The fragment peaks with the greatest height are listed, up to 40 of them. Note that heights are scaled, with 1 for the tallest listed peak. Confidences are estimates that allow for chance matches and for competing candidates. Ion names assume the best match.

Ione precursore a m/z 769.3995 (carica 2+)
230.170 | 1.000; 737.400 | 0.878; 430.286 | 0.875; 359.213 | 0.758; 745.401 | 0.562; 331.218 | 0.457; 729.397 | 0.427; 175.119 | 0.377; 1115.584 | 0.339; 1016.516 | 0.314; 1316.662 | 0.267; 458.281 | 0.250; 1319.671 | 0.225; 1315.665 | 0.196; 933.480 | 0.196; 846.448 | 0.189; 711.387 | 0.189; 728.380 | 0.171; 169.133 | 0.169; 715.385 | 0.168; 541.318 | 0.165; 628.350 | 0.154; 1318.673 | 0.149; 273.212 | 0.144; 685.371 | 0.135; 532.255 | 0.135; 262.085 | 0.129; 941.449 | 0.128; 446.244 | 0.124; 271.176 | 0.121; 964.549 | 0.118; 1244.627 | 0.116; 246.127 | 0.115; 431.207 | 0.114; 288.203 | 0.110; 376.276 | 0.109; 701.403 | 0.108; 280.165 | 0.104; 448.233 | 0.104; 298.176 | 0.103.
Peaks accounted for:
  175.12 y1 +R
  288.20 y2 +L
  448.23 y3 +C(+57.02)
  745.40 y6 +PVT
  846.45 y7 +T
  933.48 y8 +S
  359.21 b1 +(+229.16)-E
  458.28 b2 +V
  271.18 y2-NH3
  431.21 y3-NH3
  532.26 y4-NH3
  728.38 y6-NH3
  1016.52 y9-CH4SO
  1115.58 y10-CH4SO
  541.32 b3-CH4SO
  628.35 b4-CH4SO
  729.40 b5-CH4SO
  331.22 a1
  430.29 a2
  737.40 parent-CH4SO^2
  262.09 int(TC(+57.02))
  280.17 int(TPV-H2O)
  298.18 int(TPV)
  230.17 whole tag
Matches:
  (+229.16)-EVM(+15.99)STPVTC(+57.02)LR: 0.99
PTMs: a TMT 6/10/11-plex tag on the N-terminus, oxidation on M3 and carbamidomethylation on C9; Calculated mass: 1536.7843 Da; Precursor error: +0.1 ppm; Intensity explained: 77%; From protein: H(+)/Cl(-) exchange transporter 7 (Clcn7, P51799); Taxon: Rattus norvegicus

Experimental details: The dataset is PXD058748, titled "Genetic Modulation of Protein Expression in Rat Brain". The sample is from Rattus norvegicus. Conditions of this sample: material: whole brain. Protease for the digest: trypsin. Fragment spectra were generated by HCD and measured on Orbitrap Fusion.